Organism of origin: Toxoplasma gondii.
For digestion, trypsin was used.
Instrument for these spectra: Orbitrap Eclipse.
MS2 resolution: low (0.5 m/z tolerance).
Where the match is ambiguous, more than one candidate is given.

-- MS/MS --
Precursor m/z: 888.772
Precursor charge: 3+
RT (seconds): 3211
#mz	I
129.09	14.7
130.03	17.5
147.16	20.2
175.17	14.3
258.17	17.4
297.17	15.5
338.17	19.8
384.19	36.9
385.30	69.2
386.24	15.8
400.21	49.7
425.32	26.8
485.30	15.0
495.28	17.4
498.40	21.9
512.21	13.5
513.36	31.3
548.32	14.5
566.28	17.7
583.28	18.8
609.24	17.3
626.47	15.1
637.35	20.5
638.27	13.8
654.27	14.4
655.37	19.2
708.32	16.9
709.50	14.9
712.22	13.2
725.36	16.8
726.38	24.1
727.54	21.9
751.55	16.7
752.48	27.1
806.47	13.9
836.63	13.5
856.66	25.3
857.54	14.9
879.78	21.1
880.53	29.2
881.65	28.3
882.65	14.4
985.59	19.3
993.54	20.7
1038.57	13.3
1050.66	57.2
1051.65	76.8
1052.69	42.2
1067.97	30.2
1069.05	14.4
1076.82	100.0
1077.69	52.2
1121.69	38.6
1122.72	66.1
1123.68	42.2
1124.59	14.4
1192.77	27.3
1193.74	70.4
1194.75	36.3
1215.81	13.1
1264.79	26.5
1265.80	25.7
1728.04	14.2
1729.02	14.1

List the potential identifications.
AAQEIPAKQPEEEEEEETQIPLR
Confidence: near certain, 99%

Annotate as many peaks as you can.
y1 (175.17) | y3 (385.30) | y3 13C (386.24) | b4 (400.21) | a5 (485.30) | b5-H2O (495.28) | y4 (498.40) | b5 (513.36) | y5 (626.47) | y6 (727.54) | y12++ (751.55) | y7 (856.66) | y7 13C (857.54) | y8 (985.59) | y18++ (1076.82)

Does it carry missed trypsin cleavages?
The enzyme failed to cut after K8, giving a count of 1.

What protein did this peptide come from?
Uncharacterized protein (TGME49_246940, A0A125YH80), residues 26 to 48.

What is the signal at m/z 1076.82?
That's y18++ at m/z 1076.82, in other words the last 18 residues (PAKQPEEEEEEETQIPLR), charge 2+.

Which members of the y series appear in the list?
y1, y3, y4, y5, y6, y7, y8, y12 and y18.